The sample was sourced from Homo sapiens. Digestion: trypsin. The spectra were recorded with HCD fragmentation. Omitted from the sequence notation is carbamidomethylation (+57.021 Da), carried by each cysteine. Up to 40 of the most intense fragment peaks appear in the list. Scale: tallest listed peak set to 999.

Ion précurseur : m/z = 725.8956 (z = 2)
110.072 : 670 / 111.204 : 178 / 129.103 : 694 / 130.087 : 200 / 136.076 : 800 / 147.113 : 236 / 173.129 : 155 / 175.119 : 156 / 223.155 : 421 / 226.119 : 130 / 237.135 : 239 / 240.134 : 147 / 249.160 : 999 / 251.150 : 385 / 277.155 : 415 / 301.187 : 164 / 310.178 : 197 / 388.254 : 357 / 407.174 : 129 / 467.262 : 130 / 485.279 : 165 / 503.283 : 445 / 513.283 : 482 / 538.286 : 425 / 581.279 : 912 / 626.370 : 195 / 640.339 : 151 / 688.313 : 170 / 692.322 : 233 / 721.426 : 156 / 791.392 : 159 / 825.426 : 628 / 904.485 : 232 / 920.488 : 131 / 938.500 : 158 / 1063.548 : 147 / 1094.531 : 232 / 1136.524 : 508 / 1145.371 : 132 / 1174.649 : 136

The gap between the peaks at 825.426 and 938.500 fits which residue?
The separation is 113.074, consistent with leucine or isoleucine (L/I) at residue mass 113.084.

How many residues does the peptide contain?
It has 12 residues.

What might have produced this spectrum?
YIVHLGQHN[Deamidated]LQK, probability 95%; alternatively YIVHLGQHNLQ[Deamidated]K, probability 5%

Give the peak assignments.
110.072 imm(H), 129.103 y1-H2O, 130.087 y1-NH3, 136.076 imm(Y), 147.113 y1, 223.155 HL-CO internal, 237.135 VH internal, 249.160 a2, 251.150 HL internal, 277.155 b2, 388.254 y3, 503.283 y4, 513.283 b4, 538.286 y9²⁺, 626.370 b5, 640.339 y5, 825.426 y7, 938.500 y8, 1063.548 b9, 1174.649 y10

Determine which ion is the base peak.
That's a2 at m/z 249.160, in other words the first 2 residues (YI), charge 1+, minus CO.

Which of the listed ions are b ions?
b2, b4, b5 and b9.

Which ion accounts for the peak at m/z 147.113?
m/z 147.113 is due to y1, that is, the last residue (K), charge 1+.

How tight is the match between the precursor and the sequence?
The computed m/z is 725.8937; the error is therefore +2.6 ppm.